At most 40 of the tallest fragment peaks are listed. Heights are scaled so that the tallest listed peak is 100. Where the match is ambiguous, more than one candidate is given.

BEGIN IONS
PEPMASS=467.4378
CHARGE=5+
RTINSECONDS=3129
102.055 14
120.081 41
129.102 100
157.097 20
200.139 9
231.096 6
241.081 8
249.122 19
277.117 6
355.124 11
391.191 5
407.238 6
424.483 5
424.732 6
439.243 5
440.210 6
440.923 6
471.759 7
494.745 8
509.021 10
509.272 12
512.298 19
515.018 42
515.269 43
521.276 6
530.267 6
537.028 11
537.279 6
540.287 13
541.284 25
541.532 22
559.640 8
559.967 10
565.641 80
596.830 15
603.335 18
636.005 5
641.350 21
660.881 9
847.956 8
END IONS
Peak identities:
- y3+, 391.191
- y8++, 494.745
- y9++, 530.267
- y14+++, 515.269
- b2+, 277.117
- a2+, 249.122
- E immonium, 102.055
- F immonium, 120.081
Putative peptide: FEPPRYEAGVKAPSIYHSER
Confidence: 90%
Other contenders: none
Modifications: none; Molecular formula: C106H157N29O31; Theoretical neutral mass: 2332.1600 Da; Mass error: -3.2 ppm; Intensity explained: 21%; Observed mass: 2332.153 Da; Order not shown by the fragments: F1-E2, P3-Y6, E7-K11, P13-H17, S18-R20

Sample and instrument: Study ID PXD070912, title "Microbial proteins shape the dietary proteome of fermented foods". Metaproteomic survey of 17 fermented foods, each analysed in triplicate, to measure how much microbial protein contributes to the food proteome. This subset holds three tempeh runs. Conditions of this sample: material: tempeh; extract: SDS lysate, S-Trap tryptic peptides. Cleavage enzyme: trypsin. Acquisition: HCD on Orbitrap Exploris 480.